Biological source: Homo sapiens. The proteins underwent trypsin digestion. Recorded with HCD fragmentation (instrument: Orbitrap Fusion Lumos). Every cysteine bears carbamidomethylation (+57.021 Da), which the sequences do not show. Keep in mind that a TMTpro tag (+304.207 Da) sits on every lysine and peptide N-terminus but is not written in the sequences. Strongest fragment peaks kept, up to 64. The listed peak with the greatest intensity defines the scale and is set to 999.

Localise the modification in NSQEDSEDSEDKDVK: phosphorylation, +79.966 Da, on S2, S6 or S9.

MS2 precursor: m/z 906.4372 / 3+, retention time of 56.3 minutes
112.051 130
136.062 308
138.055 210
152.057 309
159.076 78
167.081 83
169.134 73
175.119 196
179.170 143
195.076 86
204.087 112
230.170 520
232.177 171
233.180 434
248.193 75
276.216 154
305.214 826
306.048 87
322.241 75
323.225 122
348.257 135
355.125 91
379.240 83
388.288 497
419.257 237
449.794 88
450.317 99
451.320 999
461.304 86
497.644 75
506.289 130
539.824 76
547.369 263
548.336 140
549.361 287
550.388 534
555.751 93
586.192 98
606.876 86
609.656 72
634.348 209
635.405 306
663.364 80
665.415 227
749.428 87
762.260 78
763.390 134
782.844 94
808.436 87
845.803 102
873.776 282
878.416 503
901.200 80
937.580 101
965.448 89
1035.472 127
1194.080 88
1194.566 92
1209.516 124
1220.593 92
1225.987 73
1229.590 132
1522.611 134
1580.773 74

Ion evidence (b6 at 965.448 and b8 at 1209.516) fits S9, not S6. The observation of b3 at 634.348, b4 at 763.390 and b5 at 878.416 is consistent with S9 and inconsistent with S2. NSQEDSEDS[Phospho]EDKDVK, modified at S9.

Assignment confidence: near certain
Peak annotations: 451.320 (y1) | 305.214 (intact tag) | 550.388 (y2) | 878.416 (b5) | 549.361 (y4²⁺) | 873.776 (prec-H3PO4³⁺) | 419.257 (b1) | 665.415 (y3) | 634.348 (b3) | 763.390 (b4) | 1522.611 (b11-H3PO4) | 506.289 (b2) | 1035.472 (b13-H3PO4²⁺) | 1209.516 (b8) | 965.448 (b6) | 606.876 (y5²⁺) | 663.364 (int DKD)